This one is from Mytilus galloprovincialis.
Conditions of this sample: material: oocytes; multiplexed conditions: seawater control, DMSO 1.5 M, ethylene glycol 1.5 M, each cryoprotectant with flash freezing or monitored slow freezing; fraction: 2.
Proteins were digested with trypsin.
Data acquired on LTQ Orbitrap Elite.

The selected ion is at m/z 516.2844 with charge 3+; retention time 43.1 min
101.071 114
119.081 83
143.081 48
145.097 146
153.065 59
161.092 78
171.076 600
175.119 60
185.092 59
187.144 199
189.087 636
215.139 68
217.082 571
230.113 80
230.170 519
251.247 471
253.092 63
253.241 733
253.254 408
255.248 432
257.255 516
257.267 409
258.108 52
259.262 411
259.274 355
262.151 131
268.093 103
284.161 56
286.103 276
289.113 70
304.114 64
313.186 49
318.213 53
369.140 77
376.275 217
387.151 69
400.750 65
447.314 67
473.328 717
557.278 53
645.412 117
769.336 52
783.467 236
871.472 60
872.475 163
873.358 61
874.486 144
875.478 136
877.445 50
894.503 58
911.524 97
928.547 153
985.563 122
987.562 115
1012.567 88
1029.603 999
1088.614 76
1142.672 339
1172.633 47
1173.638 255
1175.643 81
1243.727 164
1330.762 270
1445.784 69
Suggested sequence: TDSTITQGNRPK(+229.16) (prob. 99%)
Modifications: a TMT 6/10/11-plex tag on K12 | Calculated monoisotopic mass: 1545.8314 Da | Protein: protein-tyrosine-phosphatase (MGAL_10B063198, A0A8B6H169) | Protein positions: 556-567 | Organism: Mytilus galloprovincialis | Order taken from the database: G8-R10
Assignments:
101.071 114 Imm-Q
119.081 83 ?
143.081 48 ?
145.097 146 ?
153.065 59 ?
161.092 78 ?
171.076 600 ?
175.119 60 ?
185.092 59 ?
187.144 199 ?
189.087 636 a2+
215.139 68 ?
217.082 571 b2+
230.113 80 ?
230.170 519 cleaved tag
251.247 471 ?
253.092 63 ?
253.241 733 ?
253.254 408 ?
255.248 432 ?
257.255 516 ?
257.267 409 ?
258.108 52 ?
259.262 411 ?
259.274 355 ?
262.151 131 ?
268.093 103 ?
284.161 56 ?
286.103 276 b3-H2O+
289.113 70 ?
304.114 64 b3+
313.186 49 ?
318.213 53 ?
369.140 77 ?
376.275 217 y1+
387.151 69 b4-H2O+
400.750 65 y5++
447.314 67 ?
473.328 717 y2+
557.278 53 ?
645.412 117 ?
769.336 52 ?
783.467 236 y5-NH3+
871.472 60 ?
872.475 163 ?
873.358 61 ?
874.486 144 ?
875.478 136 ?
877.445 50 ?
894.503 58 ?
911.524 97 y6-NH3+
928.547 153 y6+
985.563 122 ?
987.562 115 ?
1012.567 88 y7-NH3+
1029.603 999 y7+
1088.614 76 ?
1142.672 339 y8+
1172.633 47 ?
1173.638 255 ?
1175.643 81 ?
1243.727 164 y9+
1330.762 270 y10+
1445.784 69 y11+